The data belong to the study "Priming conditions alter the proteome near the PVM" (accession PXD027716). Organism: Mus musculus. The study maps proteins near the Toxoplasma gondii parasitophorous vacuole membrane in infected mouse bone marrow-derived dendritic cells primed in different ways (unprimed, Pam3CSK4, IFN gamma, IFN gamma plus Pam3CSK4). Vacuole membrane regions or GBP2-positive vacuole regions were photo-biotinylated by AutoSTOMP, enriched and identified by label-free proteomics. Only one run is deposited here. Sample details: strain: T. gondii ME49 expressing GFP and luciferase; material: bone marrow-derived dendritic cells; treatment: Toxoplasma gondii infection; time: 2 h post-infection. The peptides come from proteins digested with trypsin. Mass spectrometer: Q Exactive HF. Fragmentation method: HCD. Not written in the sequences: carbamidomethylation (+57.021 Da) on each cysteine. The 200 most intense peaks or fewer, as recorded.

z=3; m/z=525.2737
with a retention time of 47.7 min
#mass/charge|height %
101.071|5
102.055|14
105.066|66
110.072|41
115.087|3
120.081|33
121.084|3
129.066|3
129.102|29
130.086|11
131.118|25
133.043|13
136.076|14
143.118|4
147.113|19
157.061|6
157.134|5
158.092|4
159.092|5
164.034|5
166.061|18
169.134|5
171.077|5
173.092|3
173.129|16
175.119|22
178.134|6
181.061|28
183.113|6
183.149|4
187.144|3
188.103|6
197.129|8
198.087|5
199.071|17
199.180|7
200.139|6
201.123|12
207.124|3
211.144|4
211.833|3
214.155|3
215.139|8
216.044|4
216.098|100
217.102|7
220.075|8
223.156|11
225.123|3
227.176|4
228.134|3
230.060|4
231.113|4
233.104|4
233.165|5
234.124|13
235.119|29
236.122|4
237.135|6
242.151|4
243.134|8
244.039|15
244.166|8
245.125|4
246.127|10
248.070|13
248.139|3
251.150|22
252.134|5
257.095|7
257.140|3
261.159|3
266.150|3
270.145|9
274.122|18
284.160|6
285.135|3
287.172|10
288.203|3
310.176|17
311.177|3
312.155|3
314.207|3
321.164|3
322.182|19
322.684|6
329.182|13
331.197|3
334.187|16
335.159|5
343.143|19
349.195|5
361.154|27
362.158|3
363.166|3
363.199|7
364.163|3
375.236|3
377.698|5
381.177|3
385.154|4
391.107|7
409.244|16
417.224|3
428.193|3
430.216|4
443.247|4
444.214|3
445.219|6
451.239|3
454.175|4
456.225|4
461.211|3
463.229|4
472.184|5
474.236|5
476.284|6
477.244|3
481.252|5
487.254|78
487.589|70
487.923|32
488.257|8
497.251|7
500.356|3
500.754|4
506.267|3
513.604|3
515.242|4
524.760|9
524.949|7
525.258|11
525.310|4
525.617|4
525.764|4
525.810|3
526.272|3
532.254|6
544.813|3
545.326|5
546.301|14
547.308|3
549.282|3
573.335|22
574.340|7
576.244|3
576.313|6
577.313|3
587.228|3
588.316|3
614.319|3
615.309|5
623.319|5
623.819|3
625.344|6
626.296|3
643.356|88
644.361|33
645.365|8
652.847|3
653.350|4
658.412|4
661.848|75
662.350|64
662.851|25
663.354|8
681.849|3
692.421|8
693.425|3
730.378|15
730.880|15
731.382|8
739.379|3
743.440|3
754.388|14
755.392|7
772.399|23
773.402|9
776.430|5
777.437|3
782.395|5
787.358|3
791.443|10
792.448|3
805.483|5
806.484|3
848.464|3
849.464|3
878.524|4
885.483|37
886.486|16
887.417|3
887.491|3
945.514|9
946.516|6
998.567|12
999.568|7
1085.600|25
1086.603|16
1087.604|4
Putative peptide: SQLCSLLEPHVYK
Est. probability: 99%
Monoisotopic mass: 1572.7970 Da | Precursor mass error: +1.4 ppm | Intensity explained: 38% | Bonds covered: 11 of 12 | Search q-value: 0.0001 | From protein: Interferon-induced very large GTPase 1 (Gvin3, Q3U0G9) | Taxon: Mus musculus | Order not shown by the fragments: S1-Q2
Peaks accounted for:
101.071 → Q immonium
102.055 → E immonium
110.072 → H immonium
129.102 → y1-H2O+
130.086 → y1-NH3+
133.043 → C(cam) immonium
136.076 → Y immonium
147.113 → y1+
188.103 → a2+
198.087 → b2-H2O+
199.071 → b2-NH3+
216.098 → b2+
217.102 → b2+ iso1
310.176 → y2+
311.177 → y2+ iso1
312.155 → b3-NH3+
314.207 → int(SLL)
322.182 → y5++
322.684 → y5++ iso1
329.182 → b3+
334.187 → int(PHV)
343.143 → int(LCS-H2O)
361.154 → int(LCS)
362.158 → int(LCS) iso1
364.163 → int(EPH)
377.698 → y6-H2O++
409.244 → y3+
443.247 → y7++
463.229 → int(EPHV)
472.184 → b4-NH3+
474.236 → int(LCSL)
477.244 → int(LEPH)
497.251 → int(PHVY)
546.301 → y4+
547.308 → y4+ iso1
576.244 → b5+
614.319 → y10-H2O++
623.319 → y10++
623.819 → y10++ iso1
643.356 → y5+
644.361 → y5+ iso1
645.365 → y5+ iso2
754.388 → y6-H2O+
755.392 → y6-H2O+ iso1
772.399 → y6+
773.402 → y6+ iso1
885.483 → y7+
886.486 → y7+ iso1
887.491 → y7+ iso2
998.567 → y8+
999.568 → y8+ iso1
1085.600 → y9+
1086.603 → y9+ iso1
1087.604 → y9+ iso2